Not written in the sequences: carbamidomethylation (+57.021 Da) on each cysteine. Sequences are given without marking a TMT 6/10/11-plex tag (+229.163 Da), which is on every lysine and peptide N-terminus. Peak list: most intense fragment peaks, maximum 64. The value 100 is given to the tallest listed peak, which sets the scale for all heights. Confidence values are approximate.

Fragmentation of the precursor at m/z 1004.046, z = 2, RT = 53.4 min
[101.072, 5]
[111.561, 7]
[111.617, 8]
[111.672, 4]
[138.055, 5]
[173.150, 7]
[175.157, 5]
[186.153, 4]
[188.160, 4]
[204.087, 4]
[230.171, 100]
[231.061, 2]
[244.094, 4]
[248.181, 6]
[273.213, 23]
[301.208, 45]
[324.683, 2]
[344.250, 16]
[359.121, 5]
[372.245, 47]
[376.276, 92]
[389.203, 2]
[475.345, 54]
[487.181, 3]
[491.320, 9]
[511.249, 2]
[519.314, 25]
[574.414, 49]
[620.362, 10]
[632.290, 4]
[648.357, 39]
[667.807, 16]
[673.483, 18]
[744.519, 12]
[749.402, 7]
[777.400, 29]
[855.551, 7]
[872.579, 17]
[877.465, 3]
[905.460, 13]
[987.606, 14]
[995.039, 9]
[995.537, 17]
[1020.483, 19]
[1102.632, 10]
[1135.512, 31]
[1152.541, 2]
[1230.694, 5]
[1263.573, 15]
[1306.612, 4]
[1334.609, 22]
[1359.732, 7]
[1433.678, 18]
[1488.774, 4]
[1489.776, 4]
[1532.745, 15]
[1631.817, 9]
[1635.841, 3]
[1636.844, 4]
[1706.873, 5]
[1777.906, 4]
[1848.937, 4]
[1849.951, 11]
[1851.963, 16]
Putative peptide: AAFEEQDDQAVVVK 99%
Modified residues: only the fixed ones
Formula: C83[13C]8H145N19[15N]2O29
Intensity explained: 88%
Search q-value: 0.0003
Protein's organism: Oreochromis niloticus
Peak labels: [(376.276, "y1"), (475.345, "y2"), (574.414, "y3"), (673.483, "y4"), (744.519, "y5"), (872.579, "y6"), (987.606, "y7"), (1102.632, "y8"), (1230.694, "y9"), (1359.732, "y10"), (1488.774, "y11"), (1635.841, "y12"), (1706.873, "y13"), (301.208, "b1"), (372.245, "b2"), (519.314, "b3"), (648.357, "b4"), (777.400, "b5"), (905.460, "b6"), (1020.483, "b7"), (1135.512, "b8"), (1263.573, "b9"), (1334.609, "b10"), (1433.678, "b11"), (1532.745, "b12"), (1631.817, "b13"), (855.551, "y6-NH3"), (273.213, "a1"), (344.250, "a2"), (491.320, "a3"), (620.362, "a4"), (749.402, "a5"), (877.465, "a6"), (1306.612, "a10"), (995.039, "p-H2O^2"), (995.537, "p-NH3^2"), (231.061, "internal DD"), (244.094, "internal QD"), (359.121, "internal QDD"), (487.181, "internal QDDQ"), (101.072, "imm Q"), (230.171, "intact tag"), (1489.776, "y11 isotope"), (1636.844, "y12 isotope")]

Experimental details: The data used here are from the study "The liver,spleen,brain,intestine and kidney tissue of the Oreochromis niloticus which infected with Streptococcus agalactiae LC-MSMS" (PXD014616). This sample is of Oreochromis niloticus niloticus origin. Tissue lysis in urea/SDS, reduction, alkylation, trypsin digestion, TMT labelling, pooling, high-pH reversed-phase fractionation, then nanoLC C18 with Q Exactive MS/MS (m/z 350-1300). Experimental condition: fraction: 5. Digested with trypsin. Instrument: Q Exactive, HCD.